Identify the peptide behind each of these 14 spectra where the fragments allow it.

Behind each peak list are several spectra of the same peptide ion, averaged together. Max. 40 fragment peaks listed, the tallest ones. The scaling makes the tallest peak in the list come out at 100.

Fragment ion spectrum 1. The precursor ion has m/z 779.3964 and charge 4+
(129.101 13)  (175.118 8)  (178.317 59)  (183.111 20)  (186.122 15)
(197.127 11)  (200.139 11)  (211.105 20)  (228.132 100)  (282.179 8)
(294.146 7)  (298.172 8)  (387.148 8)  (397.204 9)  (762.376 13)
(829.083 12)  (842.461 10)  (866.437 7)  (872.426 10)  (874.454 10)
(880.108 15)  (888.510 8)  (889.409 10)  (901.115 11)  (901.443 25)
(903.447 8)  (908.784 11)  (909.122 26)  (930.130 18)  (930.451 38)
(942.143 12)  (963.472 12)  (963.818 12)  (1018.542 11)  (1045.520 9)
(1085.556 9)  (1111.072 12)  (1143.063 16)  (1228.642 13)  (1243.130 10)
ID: LNVSSETVDASHQALLQYIRPGAQNQM[Oxidation]K
Reliability: 0.90
Share of listed intensity explained: 53%; Bonds covered: 9 of 27; Source protein: Protein TraE (traE, P08322); Protein's organism: Escherichia coli
Interpreted peaks: 228.132 is b2, 930.451 is y25+++ M+1, 901.443 is y24+++ M+1, 211.105 is b2-NH3, 930.130 is y25+++, 1143.063 is y20++, 129.101 is y1-H2O, 762.376 is y20+++, 829.083 is y22+++, 1111.072 is y20-CH4SO++, 901.115 is y24+++, 200.139 is a2, 889.409 is y8, 1243.130 is y22++, 1085.556 is y19++, 397.204 is b4-NH3, 1045.520 is y9, 294.146 is y2

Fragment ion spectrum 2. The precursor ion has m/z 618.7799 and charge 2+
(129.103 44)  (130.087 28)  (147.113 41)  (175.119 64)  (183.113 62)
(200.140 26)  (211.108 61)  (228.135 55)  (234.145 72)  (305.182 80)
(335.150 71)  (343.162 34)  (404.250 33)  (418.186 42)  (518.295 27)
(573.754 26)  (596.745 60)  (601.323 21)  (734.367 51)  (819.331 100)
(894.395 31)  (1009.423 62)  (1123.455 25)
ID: LNDC[Carbamidomethyl]DTNVASK
Reliability: 0.99
Share of listed intensity explained: 62%; Bonds covered: 9 of 10; Source protein: Type-1 fimbrial protein, A chain (fimA, P04128); Protein's organism: Escherichia coli
Interpreted peaks: 305.182 is y3, 234.145 is y2, 1009.423 is y9, 211.108 is b2-NH3, 228.135 is b2, 734.367 is y7, 129.103 is y1-H2O, 147.113 is y1, 343.162 is b3, 404.250 is y4, 894.395 is y8, 130.087 is y1-NH3, 518.295 is y5, 200.140 is a2, 1123.455 is y10, 601.323 is y6-H2O

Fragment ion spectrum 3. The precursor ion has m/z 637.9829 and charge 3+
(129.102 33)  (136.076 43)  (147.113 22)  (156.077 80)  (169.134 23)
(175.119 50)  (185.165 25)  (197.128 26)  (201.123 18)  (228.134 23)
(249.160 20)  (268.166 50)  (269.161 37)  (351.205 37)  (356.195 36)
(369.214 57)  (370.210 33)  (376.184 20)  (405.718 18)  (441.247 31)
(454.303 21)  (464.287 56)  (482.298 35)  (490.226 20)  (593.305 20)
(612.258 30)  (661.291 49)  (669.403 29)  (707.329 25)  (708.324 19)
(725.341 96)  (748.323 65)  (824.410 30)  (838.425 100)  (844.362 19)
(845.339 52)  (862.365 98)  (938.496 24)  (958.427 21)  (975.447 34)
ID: LNHC[Carbamidomethyl]SLLVINSGNNNDK
Reliability: 0.99
Share of listed intensity explained: 49%; Bonds covered: 11 of 16
Interpreted peaks: 838.425 is b7, 862.365 is y8, 725.341 is b6, 748.323 is y7, 845.339 is y8-NH3, 661.291 is y6, 975.447 is y9, 129.102 is y1-H2O, 612.258 is b5, 707.329 is b6-H2O, 228.134 is b2, 147.113 is y1, 958.427 is y9-NH3, 376.184 is y3, 490.226 is y4, 708.324 is b6-H2O M+1, 844.362 is y8-H2O, 201.123 is internal SL

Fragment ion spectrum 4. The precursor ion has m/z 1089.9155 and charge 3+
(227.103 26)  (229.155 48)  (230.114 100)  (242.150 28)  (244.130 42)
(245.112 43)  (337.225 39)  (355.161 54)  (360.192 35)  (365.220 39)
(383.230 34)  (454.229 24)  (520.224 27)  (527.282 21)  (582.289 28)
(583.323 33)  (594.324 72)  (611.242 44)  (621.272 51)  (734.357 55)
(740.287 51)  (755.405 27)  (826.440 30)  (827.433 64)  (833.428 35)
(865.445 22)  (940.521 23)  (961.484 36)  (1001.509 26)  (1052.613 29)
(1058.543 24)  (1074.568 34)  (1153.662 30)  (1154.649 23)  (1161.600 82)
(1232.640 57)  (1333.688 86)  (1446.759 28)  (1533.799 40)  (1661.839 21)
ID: LQAQASGVALLTPEQVQSLTASLQVLTDEEK
Reliability: 0.99
Share of listed intensity explained: 54%; Bonds covered: 16 of 30
Interpreted peaks: 1333.688 is y12, 1161.600 is y10, 1232.640 is y11, 734.357 is y6, 355.161 is internal PEQ, 621.272 is y5, 244.130 is internal SGV, 1533.799 is y14, 961.484 is y8, 833.428 is y7, 1074.568 is y9, 826.440 is b9, 1153.662 is b12, 1052.613 is b11, 582.289 is b6-NH3, 242.150 is b2, 1446.759 is y13, 520.224 is y4, 755.405 is b8, 227.103 is internal PE, 454.229 is internal PEQV, 1154.649 is b12 M+1

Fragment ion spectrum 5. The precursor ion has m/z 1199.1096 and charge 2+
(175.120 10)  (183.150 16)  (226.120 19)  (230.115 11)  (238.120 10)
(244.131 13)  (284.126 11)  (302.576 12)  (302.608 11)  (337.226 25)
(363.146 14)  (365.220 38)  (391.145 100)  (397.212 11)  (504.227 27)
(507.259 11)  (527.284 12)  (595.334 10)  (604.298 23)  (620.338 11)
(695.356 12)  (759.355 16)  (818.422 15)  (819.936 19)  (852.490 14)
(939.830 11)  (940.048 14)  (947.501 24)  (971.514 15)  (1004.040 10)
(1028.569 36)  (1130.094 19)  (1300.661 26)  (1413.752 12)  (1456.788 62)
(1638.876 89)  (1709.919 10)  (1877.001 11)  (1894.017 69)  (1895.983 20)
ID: M[Oxidation]GWLPSAPQLGTNPLTIAGEAEK
Reliability: 0.90
Share of listed intensity explained: 59%; Bonds covered: 9 of 22; Source protein: Respiratory nitrate reductase 1 alpha chain (narG, P09152); Protein's organism: Escherichia coli
Interpreted peaks: 391.145 is b3, 1638.876 is y16, 1894.017 is y19, 1028.569 is y10, 504.227 is b4, 1300.661 is y13, 947.501 is y19++, 604.298 is y6, 226.120 is internal PQ, 819.936 is y16++, 759.355 is b7, 818.422 is y8, 363.146 is a3, 695.356 is b7-CH4SO, 1413.752 is y14, 1877.001 is y19-NH3, 1004.040 is y20++, 1709.919 is y17

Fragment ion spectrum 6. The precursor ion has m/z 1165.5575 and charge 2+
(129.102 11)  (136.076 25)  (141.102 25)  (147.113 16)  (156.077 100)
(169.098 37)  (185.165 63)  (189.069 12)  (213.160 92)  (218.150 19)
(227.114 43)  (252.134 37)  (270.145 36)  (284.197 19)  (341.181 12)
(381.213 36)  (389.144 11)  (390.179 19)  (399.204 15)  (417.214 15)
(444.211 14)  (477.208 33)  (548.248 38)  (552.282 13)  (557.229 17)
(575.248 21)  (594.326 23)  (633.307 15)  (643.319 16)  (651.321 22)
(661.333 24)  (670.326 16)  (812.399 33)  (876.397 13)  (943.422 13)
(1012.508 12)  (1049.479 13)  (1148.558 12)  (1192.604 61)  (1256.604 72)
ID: MGLGTDIDTGLPM[Oxidation]SLSMNVYAK
Reliability: 0.90
Share of listed intensity explained: 33%; Bonds covered: 9 of 21; Source protein: Nucleoside-specific channel-forming protein Tsx (tsx, P0A927); Protein's organism: Escherichia coli
Interpreted peaks: 1256.604 is y11, 1192.604 is y11-CH4SO, 381.213 is y3, 812.399 is y7, 136.076 is immonium Y, 594.326 is y5, 575.248 is b6, 218.150 is y2, 670.326 is b7-H2O, 147.113 is y1, 943.422 is b10-H2O, 189.069 is b2, 1012.508 is y9, 129.102 is y1-H2O

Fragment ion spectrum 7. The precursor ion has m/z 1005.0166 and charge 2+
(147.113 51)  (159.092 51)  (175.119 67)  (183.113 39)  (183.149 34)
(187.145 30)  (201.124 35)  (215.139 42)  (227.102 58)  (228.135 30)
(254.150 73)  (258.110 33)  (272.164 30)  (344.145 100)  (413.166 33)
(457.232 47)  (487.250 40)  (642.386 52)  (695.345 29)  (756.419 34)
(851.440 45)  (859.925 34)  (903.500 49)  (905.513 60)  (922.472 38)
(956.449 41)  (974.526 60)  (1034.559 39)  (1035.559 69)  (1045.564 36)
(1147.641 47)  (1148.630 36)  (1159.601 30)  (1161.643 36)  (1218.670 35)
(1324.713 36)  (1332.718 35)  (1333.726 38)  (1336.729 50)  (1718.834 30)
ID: LSAFEQN[Deamidated]ALEGMLDTLKK
Reliability: 0.90
Share of listed intensity explained: 28%; Bonds covered: 8 of 17; Source protein: Malate dehydrogenase (mdh, P61889); Protein's organism: Escherichia coli
Interpreted peaks: 254.150 is b3-H2O, 905.513 is y8, 147.113 is y1, 1147.641 is y10, 183.113 is b2-H2O, 1034.559 is y9, 1333.726 is y12, 1148.630 is y10 M+1, 201.124 is b2, 1218.670 is y11, 272.164 is b3

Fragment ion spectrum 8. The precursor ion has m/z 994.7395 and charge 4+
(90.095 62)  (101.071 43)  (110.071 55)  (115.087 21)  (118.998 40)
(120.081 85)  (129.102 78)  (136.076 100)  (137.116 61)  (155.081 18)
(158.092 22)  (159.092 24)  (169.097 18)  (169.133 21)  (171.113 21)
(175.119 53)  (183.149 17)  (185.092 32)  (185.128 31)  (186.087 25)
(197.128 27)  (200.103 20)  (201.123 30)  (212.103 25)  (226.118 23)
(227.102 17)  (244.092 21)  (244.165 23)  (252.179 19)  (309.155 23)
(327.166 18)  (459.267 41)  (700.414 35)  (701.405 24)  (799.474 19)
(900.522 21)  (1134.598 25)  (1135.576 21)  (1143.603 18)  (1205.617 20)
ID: LN[Deamidated]TPPGEVKLTLAGC[Carbamidomethyl]EERNAQGMCSLAGFTQIVNEAR
Reliability: 0.35
Other contenders: LNTPPGEVKLTLAGC[Carbamidomethyl]EERN[Deamidated]AQGMCSLAGFTQIVNEAR (prob. 0.25)
The fragments leave the site open.
Interpreted peaks for the first candidate: 120.081 is immonium F, 175.119 is y1, 101.071 is immonium Q, 201.123 is a2, 1134.598 is y10, 701.405 is y6, 158.092 is y1-NH3, 1205.617 is y11

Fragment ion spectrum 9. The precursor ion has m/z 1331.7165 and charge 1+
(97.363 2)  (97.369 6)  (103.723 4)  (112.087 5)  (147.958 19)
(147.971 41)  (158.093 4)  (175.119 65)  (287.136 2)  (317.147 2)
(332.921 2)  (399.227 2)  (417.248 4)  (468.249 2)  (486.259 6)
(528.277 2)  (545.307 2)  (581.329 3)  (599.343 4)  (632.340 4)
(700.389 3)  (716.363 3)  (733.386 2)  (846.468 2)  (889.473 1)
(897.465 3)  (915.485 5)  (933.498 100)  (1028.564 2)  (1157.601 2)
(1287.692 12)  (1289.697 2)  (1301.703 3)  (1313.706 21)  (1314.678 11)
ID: LVADSITSQLER
Reliability: 0.99
Share of listed intensity explained: 71%; Bonds covered: 8 of 11; Source protein: Small ribosomal subunit protein uS3 (rpsC, P0A7V3); Protein's organism: Escherichia coli
Interpreted peaks: 933.498 is y8, 175.119 is y1, 1313.706 is parent-H2O, 1314.678 is parent-NH3, 486.259 is b5, 112.087 is immonium R-NH3, 915.485 is b9, 632.340 is y5, 599.343 is b6, 417.248 is y3, 897.465 is b9-H2O, 700.389 is b7, 581.329 is b6-H2O, 716.363 is y6-NH3, 1028.564 is b10, 1157.601 is b11, 545.307 is y4, 399.227 is b4, 846.468 is y7, 733.386 is y6, 317.147 is internal TSQ

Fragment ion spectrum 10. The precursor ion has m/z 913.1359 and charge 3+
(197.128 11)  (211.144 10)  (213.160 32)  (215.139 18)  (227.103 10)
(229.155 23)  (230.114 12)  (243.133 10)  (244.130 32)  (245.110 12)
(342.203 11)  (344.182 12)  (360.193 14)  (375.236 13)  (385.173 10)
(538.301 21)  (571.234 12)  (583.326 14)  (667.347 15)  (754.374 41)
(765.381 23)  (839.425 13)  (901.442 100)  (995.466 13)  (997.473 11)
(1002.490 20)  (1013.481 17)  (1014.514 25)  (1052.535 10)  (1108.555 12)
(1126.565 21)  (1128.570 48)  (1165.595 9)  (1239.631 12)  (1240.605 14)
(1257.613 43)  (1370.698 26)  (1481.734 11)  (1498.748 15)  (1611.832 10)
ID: LVEPTADADTILQLENIFSEYSLR
Reliability: 0.99
Share of listed intensity explained: 66%; Bonds covered: 13 of 23
Interpreted peaks: 901.442 is y7, 1128.570 is y9, 1257.613 is y10, 754.374 is y6, 213.160 is b2, 1370.698 is y11, 538.301 is y4, 1126.565 is b11, 215.139 is internal TI, 1013.481 is b10, 667.347 is y5, 1498.748 is y12, 375.236 is y3, 995.466 is b10-H2O, 571.234 is internal PTADAD, 1108.555 is b11-H2O, 197.128 is internal TI-H2O, 342.203 is b3, 1481.734 is y12-NH3, 385.173 is internal PTAD, 227.103 is internal EP, 243.133 is internal LE, 1611.832 is y13

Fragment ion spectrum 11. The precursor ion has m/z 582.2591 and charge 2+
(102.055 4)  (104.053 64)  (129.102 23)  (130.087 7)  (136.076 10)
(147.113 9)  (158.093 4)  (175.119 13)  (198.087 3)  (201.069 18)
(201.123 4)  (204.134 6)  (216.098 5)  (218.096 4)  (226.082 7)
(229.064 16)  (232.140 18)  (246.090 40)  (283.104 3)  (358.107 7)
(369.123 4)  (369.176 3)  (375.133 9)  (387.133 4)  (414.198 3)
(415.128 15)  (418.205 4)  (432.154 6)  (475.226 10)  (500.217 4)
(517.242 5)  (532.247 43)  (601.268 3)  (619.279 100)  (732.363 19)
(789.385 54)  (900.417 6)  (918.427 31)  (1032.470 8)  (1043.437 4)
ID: MNEGLSGGGEGR
Reliability: 0.99
Share of listed intensity explained: 81%; Bonds covered: 10 of 11
Interpreted peaks: 619.279 is y7, 104.053 is immonium M, 789.385 is y9, 532.247 is y6, 246.090 is b2, 918.427 is y10, 732.363 is y8, 232.140 is y2, 229.064 is b2-NH3, 415.128 is b4-NH3, 175.119 is y1, 475.226 is y5, 375.133 is b3, 1032.470 is y11, 358.107 is b3-NH3, 432.154 is b4, 900.417 is y10-H2O, 218.096 is a2, 418.205 is y4, 201.123 is internal LS, 158.093 is y1-NH3, 102.055 is immonium E, 414.198 is internal NEGL, 601.268 is y7-H2O

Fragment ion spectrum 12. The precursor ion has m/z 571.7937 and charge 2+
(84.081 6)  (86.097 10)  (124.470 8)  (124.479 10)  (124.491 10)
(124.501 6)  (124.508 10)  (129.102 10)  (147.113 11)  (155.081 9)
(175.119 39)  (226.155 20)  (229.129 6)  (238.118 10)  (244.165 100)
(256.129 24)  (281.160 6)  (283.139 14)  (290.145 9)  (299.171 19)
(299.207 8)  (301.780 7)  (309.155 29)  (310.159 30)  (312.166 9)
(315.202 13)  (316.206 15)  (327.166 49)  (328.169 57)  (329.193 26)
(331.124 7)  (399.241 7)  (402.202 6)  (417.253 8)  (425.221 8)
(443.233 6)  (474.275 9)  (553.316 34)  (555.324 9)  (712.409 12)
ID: LPELRDEDR
Reliability: 0.90
Share of listed intensity explained: 9%; Bonds covered: 3 of 8; Source protein: Cysteine desulfuration protein SufE (sufE, P76194); Protein's organism: Escherichia coli
Interpreted peaks: 175.119 is y1, 86.097 is immonium L/I, 290.145 is y2, 402.202 is y6++

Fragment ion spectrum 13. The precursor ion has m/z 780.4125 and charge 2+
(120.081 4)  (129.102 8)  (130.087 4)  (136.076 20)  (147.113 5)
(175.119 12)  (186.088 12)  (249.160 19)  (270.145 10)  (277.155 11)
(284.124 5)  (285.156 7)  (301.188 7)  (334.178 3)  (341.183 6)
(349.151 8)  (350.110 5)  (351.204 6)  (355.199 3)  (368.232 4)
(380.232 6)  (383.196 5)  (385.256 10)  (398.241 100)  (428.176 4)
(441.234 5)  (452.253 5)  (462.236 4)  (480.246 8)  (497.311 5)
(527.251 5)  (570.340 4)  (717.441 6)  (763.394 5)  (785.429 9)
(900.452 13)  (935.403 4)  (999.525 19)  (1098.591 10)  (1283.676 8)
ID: LYGQVVDNTGQPIR
Reliability: 0.99
Share of listed intensity explained: 41%; Bonds covered: 9 of 13; Source protein: Membrane-bound lytic murein transglycosylase C (mltC, P0C066); Protein's organism: Escherichia coli
Interpreted peaks: 136.076 is immonium Y, 249.160 is a2, 999.525 is y9, 900.452 is y8, 175.119 is y1, 277.155 is b2, 385.256 is y3, 1098.591 is y10, 785.429 is y7, 1283.676 is y12, 349.151 is internal YGQ, 285.156 is internal GQV, 462.236 is b4, 570.340 is y5, 368.232 is y3-NH3, 334.178 is b3

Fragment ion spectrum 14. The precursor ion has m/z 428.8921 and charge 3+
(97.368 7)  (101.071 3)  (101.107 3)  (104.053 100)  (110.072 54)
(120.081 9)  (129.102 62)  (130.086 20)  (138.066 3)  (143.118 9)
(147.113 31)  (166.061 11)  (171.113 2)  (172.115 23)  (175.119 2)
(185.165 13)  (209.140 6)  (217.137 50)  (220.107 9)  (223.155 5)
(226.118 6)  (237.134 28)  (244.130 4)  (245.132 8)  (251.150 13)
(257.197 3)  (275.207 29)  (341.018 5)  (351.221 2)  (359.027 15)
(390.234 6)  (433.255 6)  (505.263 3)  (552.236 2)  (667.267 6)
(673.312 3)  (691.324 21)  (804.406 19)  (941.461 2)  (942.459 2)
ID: MLVHLGEDDKK
Reliability: 0.99
Share of listed intensity explained: 80%; Bonds covered: 8 of 10; Source protein: Type I restriction enzyme EcoKI methylase subunit (hsdM, P08957); Protein's organism: Escherichia coli
Interpreted peaks: 104.053 is immonium M, 129.102 is y1-H2O, 110.072 is immonium H, 217.137 is a2, 147.113 is y1, 275.207 is y2, 237.134 is internal VH, 691.324 is y6, 130.086 is y1-NH3, 804.406 is y7, 251.150 is internal HL, 143.118 is internal LG-CO, 245.132 is b2, 209.140 is internal VH-CO, 390.234 is y3, 223.155 is internal HL-CO, 244.130 is y4-H2O++, 101.107 is immonium K, 673.312 is y6-H2O, 257.197 is y2-H2O, 505.263 is y4, 942.459 is y8 M+1, 941.461 is y8, 171.113 is internal LG

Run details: The origin of the sample is Escherichia coli. These are HCD spectra.